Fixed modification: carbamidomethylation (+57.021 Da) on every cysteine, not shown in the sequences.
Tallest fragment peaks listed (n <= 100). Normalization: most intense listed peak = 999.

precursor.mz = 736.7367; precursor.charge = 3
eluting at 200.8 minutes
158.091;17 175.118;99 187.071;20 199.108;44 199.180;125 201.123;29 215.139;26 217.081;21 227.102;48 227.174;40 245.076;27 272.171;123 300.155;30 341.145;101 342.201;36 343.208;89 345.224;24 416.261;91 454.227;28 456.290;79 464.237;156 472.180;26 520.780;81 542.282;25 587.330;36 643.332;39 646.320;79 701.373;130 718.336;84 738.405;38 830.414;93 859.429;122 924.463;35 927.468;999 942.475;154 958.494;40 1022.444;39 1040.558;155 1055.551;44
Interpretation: LLDEATLADILLPENMIAPR, 0.99
Modified residues: none
Explained intensity: 85%
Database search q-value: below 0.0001
Precursor neutral mass: 2207.188 Da
Order not fixed by the main ion series: E4-A5, L7-D9
Identified fragments: 158.091: y1-NH3 | 175.118: y1 | 187.071: int AD | 199.108: int PE-CO | 199.180: a2 | 215.139: int TL | 217.081: int DE-CO | 227.102: int PE | 227.174: b2 | 245.076: int DE | 272.171: y2 | 300.155: int LAD | 341.145: int PEN | 342.201: b3 | 343.208: y3 | 454.227: int LPEN | 456.290: y4 | 464.237: y8++ | 520.780: y9++ | 542.282: b5 | 587.330: y5 | 643.332: b6 | 701.373: y6 | 738.405: b7-H2O | 830.414: y7 | 924.463: b9-H2O | 927.468: y8 | 942.475: b9 | 1040.558: y9 | 1055.551: b10

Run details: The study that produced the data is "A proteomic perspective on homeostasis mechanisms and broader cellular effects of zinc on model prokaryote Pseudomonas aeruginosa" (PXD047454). The sample was obtained from Pseudomonas aeruginosa PAO1. Proteomic study of how zinc availability affects Pseudomonas aeruginosa, comparing cultures grown in M9 minimal medium with or without 14.2 µM added Zn2+. Strain MPAO1 and a cntM knockout unable to make the zinc-complexing metabolite pseudopaline were used, with biological triplicates analysed by both DDA and DIA. Experimental condition: material: cells; medium: M9 minimal medium; time: 16 h (mid-log phase). The protein sample was treated with trypsin for digestion. MS used: Q Exactive.